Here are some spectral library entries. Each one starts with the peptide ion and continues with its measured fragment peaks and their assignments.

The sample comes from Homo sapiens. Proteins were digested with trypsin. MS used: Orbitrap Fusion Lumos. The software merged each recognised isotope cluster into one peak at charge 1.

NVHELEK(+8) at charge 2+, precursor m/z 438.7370
110.071 12 immonium H
129.102 7
137.103 15
137.116 34 y1-H2O
143.118 8
147.113 7
147.980 7
147.987 7
147.993 7
148.000 8
148.006 7
148.013 14
148.020 32
148.027 25
148.042 27
148.049 34
148.056 11
148.062 9
148.069 7
148.075 6
148.082 6
148.089 6
155.127 83 y1
169.097 6
171.113 14
186.123 57 a2
213.146 7
214.118 7 b2
223.094 27
223.188 92
237.135 7
239.162 68
241.199 14
241.991 6
250.200 8
260.001 13
267.109 8
268.211 69
284.197 14
296.037 36
299.037 8
330.453 7
340.064 39
344.976 56
346.923 9
346.954 8
356.976 43
358.074 67
360.997 7
381.715 15 y6^2
384.938 9
402.949 30
420.960 10
430.224 15 p-NH3^2
456.777 32
474.788 7
509.236 11 int(HELE)
526.296 15 y4
593.303 9 b5
652.306 8
662.355 7
663.356 100 y5
762.430 9 y6
772.407 48
Confidence: 0.98

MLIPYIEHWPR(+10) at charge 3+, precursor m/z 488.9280
110.071 4 immonium H
120.081 10
129.102 3
130.065 27
130.086 2
136.076 17 immonium Y
147.113 4
149.045 3
167.055 4
170.060 7
172.115 7
175.119 3
178.255 3
183.150 2
199.181 4
207.113 9
217.137 29 a2
233.129 8
235.108 16
245.132 17 b2
249.160 11
251.068 2
261.124 12
276.167 4
277.155 2
282.181 7 y2
340.994 2
352.639 7
359.004 5
372.156 9
375.235 6
378.870 4
396.882 3
400.985 27
408.672 3
410.222 7
414.892 3
418.996 67
424.227 3 y6^2
444.227 4
468.258 5 y3
470.895 2
479.717 4
482.895 4
522.304 14
524.744 2
542.263 2
555.739 3
605.320 14 y4
641.805 4
734.363 13 y5
741.437 6
742.441 7
847.294 7
847.446 21 y6
863.339 10
1010.510 23 y7
1107.563 100 y8
1158.558 9
1169.512 9
1187.530 31
1220.648 14 y9
1300.612 13
1463.687 6
Confidence: 0.99

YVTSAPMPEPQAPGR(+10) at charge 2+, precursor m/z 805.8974
133.796 1
136.076 5 immonium Y
137.116 2
138.055 1
143.901 1
153.278 1
170.443 1
171.077 1
178.252 5
199.108 1
220.215 1
235.144 6 a2
242.114 3
263.139 5 b2
273.146 1
300.556 1
338.136 2
339.202 4 y3
356.147 1
358.159 1
359.264 1
364.188 3 b3
405.176 3
409.207 2
423.188 3
431.228 4 y8^2
433.207 3 b4-H2O
486.235 2
500.139 1
504.245 5 b5-H2O
522.257 3 b5
545.274 3 y10^2
625.283 3
635.350 10 y6
743.925 7
752.934 4
796.905 3
861.446 26 y8
891.423 2
937.568 2
941.525 2
1006.529 2
1055.472 2
1088.000 2
1089.540 100 y10
1089.671 2
1160.578 3 y11
1166.632 2
1188.038 2
1247.607 6 y12
1294.696 2
1348.646 7 y13
1351.628 2 b13-H2O
1566.694 7
1609.828 95
Confidence: 0.99

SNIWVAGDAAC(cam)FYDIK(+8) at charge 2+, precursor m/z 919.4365
130.065 18
159.092 9 immonium W
202.082 34 b2
259.093 20
301.102 6
307.639 5
315.166 38 b3
323.843 5
325.142 5
379.067 6
388.099 11
430.146 51
473.188 6
473.251 9 a4
501.182 27
501.246 21 b4
525.217 9
543.230 39
546.302 8 y4
572.221 43
582.300 5 b5-H2O
599.269 15
600.313 12 b5
614.268 58
643.258 41
685.306 22
713.306 6
714.297 15
756.343 22
769.089 7
798.388 14
819.092 6
829.327 15
829.634 7
851.396 10
884.325 18
908.974 10
912.969 5
915.230 7
924.433 9 y7
941.419 11
942.407 30
945.467 7
950.470 6
983.394 31
995.474 15 y8
1018.463 6
1036.498 6
1041.477 34
1082.460 46
1122.032 7
1154.559 10
1167.524 55 y10
1195.543 11
1205.624 7
1224.616 14
1225.595 19
1238.561 100 y11
1266.593 8
1295.647 10
1296.636 23
1337.627 84 y12
1523.712 25 y13
1838.772 6
Confidence: 0.99